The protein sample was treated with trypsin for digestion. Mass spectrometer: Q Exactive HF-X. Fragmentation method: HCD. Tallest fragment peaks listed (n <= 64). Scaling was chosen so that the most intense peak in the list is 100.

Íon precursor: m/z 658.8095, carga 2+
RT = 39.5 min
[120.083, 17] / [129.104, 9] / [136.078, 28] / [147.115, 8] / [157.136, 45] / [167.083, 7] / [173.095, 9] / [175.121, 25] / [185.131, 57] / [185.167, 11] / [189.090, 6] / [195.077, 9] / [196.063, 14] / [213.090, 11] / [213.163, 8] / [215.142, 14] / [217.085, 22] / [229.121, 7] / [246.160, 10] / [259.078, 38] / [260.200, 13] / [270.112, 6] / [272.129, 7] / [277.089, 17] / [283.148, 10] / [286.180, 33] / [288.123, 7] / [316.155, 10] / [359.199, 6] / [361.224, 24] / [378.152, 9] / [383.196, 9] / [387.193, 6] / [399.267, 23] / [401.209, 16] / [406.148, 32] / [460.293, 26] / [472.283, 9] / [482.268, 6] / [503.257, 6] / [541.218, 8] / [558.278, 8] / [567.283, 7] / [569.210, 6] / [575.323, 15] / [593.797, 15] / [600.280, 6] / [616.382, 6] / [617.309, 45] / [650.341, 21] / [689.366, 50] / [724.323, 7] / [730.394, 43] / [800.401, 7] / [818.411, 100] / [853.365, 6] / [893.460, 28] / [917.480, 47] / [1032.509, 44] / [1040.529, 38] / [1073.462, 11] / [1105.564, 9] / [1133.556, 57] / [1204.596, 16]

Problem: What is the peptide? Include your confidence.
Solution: EM(+15.99)FYINQEAR
Reliability: 0.99

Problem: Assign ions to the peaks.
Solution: y1 = 175.121, y2 = 246.160, y5 = 617.309, y6 = 730.394, y7 = 893.460, y8 = 1040.529, b2 = 277.089, y5-NH3 = 600.280, b2-CH4SO = 213.090, b2-H2O = 259.078, b3-H2O = 406.148, b4-H2O = 569.210, immonium F = 120.083, immonium Y = 136.078
Probably mixed in: LATDVENDVSVR/2 at m/z 659.34, with b2 = 185.131, b3 = 286.180, y3 = 361.224, b4 = 401.209, y4 = 460.293, y5 = 575.323, y6 = 689.366, y7 = 818.411, y8 = 917.480, y9 = 1032.509, y10 = 1133.556, y11 = 1204.596